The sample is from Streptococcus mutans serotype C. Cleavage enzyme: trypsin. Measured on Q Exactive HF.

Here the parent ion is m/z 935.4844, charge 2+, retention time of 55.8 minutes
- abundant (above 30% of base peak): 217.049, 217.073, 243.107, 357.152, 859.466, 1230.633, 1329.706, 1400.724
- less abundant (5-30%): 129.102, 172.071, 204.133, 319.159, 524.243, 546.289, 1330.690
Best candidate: NGANLAVEEINKAGGIDGK
Confidence in the match: secure, 99%
Close rivals: none in contention
Modified residues: none | Theoretical neutral mass: 1868.9592 Da | Precursor mass error: -2.6 ppm | Share of listed intensity explained: 81% | Bonds covered: 10 of 18 | Neutral mass: 1868.954 Da
Explained peaks: y2+ at 204.133, y3+ at 319.159, y6+ at 546.289, y9+ at 859.466, y12+ at 1230.633, y13+ at 1329.706, y14+ at 1400.724, b2+ at 172.071, b3+ at 243.107, b4+ at 357.152, y1-H2O+ at 129.102, b6-NH3+ at 524.243